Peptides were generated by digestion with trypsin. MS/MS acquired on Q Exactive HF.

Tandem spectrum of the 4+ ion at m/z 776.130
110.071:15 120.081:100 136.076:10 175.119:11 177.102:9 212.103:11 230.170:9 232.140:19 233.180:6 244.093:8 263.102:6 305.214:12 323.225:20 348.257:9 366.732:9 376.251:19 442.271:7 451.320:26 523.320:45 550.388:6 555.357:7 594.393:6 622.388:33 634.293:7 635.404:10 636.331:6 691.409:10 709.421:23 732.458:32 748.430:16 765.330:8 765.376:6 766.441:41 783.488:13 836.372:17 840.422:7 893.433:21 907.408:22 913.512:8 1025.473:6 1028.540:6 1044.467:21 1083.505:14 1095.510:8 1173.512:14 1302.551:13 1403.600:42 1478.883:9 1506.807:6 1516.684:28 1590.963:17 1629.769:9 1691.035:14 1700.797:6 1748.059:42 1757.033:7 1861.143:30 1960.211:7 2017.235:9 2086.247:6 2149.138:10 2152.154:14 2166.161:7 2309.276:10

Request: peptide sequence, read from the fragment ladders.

Precursor m/z 776.130 at 4+ works out to 3100.491 Da neutral mass.

Take water plus a proton (19.018) as the start and read the y series from the C-terminus:
y1 175.119: +156.101 = R
y2 232.140: +57.021 = G
y 634.293: +402.153 = residues not identified by this step
y 765.330: +131.037 = M
y 836.372: +71.042 = A
y 907.408: +71.036 = A
y 1044.467: +137.059 = H
y 1173.512: +129.045 = E
y 1302.551: +129.039 = E
y 1403.600: +101.049 = T
y 1516.684: +113.084 = L/I
y 1629.769: +113.085 = L/I
y 1700.797: +71.028 = A
What is left from the last y ion to MH+: 1400.70 = residues not identified by this step

b-ion ladder, read starting at the N-terminus, from a single proton (1.007):
b1 376.251: +375.244 = A with the terminal +304.21
b2 523.320: +147.069 = F
b3 622.388: +99.068 = V
b4 709.421: +87.033 = S
b5 766.441: +57.020 = G
b6 913.512: +147.071 = F
b7 1028.540: +115.028 = D

The complement of y 1700.797 lies 373.17 from b 1028.540: residues not identified by this step

Result: [TMTpro]-AFVSGFD(373.17 Da)ALLTEEHAAM(402.153 Da)GR, incomplete where a mass is shown. Any L could be I.

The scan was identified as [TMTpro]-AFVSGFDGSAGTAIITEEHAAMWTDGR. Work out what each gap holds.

- GSAGT: calculated 373.160, observed 373.17
- WTD: calculated 402.154, observed 402.153
Whole peptide: calculated 3100.488 Da, measured 3100.491.

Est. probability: 99%
Peak labels:
120.081,Imm-F
523.320,b2
1403.600,y12
766.441,b5
622.388,b3
1516.684,y13
709.421,b4
907.408,y8
1044.467,y9
376.251,b1
232.140,y2
836.372,y7
748.430,b5-H2O
110.071,Imm-H
1173.512,y10
1302.551,y11
305.214,whole tag
175.119,y1
691.409,b4-H2O
1629.769,y14
348.257,a1
913.512,b6
765.330,y6
634.293,y5
1028.540,b7
1700.797,y15
263.102,int FD
594.393,a3